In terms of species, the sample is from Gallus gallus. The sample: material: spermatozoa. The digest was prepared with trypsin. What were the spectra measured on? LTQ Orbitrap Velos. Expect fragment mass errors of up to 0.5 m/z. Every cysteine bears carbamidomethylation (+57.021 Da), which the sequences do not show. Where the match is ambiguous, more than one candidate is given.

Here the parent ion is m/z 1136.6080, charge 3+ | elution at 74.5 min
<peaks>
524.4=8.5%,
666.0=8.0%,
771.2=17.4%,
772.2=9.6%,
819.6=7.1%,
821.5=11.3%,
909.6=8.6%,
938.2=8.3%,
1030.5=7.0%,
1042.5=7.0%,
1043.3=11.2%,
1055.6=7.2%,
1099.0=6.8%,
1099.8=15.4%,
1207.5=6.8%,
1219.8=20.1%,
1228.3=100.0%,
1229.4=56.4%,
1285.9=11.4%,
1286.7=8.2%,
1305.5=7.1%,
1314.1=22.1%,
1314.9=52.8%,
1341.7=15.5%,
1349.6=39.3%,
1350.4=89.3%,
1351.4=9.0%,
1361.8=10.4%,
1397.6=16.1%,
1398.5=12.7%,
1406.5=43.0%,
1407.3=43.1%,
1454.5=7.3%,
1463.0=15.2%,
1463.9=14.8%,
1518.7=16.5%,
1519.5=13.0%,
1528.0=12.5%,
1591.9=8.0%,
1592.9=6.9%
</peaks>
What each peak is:
m/z 524.4: y9++
m/z 666.0: y12++
m/z 821.5: y7
m/z 1042.5: y18++
m/z 1099.0: y19++
m/z 1314.1: y24++
m/z 1349.6: y25++
m/z 1591.9: b15
m/z 1592.9: b15 M+1
Best candidate: KVEQLIAGDGSLNHEYLPILGLPEFRANASR - high
Error: +0.7 ppm; Share of listed intensity explained: 15%; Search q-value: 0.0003; Protein's organism: Gallus gallus; Precursor neutral mass: 3406.802 Da; Residues whose order the peaks leave open: K1-I6, G8-L12, H14-E15, Y16-I19, L20-L22, P23-E24, F25-R31